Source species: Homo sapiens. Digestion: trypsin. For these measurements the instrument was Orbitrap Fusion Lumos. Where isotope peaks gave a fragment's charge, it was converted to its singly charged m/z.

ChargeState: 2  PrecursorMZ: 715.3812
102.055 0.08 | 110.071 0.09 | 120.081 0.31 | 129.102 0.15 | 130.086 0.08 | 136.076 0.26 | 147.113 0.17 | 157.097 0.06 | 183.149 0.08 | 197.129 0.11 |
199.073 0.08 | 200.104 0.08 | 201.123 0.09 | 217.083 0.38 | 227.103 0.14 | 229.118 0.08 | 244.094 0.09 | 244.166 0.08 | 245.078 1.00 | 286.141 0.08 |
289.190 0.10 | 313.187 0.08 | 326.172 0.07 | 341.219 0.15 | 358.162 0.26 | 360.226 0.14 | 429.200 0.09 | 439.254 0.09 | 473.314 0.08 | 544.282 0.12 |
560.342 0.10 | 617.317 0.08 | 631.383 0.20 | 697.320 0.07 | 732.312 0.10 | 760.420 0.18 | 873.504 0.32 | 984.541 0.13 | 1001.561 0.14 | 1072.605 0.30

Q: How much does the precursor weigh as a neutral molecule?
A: The calculation (m/z − 1.00728) × 2 returns 1428.748 Da.

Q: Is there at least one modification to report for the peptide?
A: Yes. Mods: deamidation on Q2.

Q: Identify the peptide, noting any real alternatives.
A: DQ(deam)IAQLEASLAAAK
Reliability: secure, 98%

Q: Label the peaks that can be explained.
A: 102.055 imm E | 129.102 y1-H2O | 130.086 y1-NH3 | 147.113 y1 | 200.104 internal-AQ | 201.123 y2-NH3 | 217.083 a2 | 245.078 b2 | 289.190 y3 | 313.187 internal-IAQ | 358.162 b3 | 360.226 y4 | 429.200 b4 | 473.314 y5 | 560.342 y6 | 631.383 y7 | 760.420 y8 | 873.504 y9 | 984.541 y10-NH3 | 1001.561 y10 | 1072.605 y11

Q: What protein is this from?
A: Lamin-B1 (LMNB1, P20700), residues 168 to 181.

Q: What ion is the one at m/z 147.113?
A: Ion y1 is the peak at m/z 147.113: the last residue (K), charge 1+.

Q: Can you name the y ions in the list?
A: y1, y3, y4, y5, y6, y7, y8, y9, y10 and y11.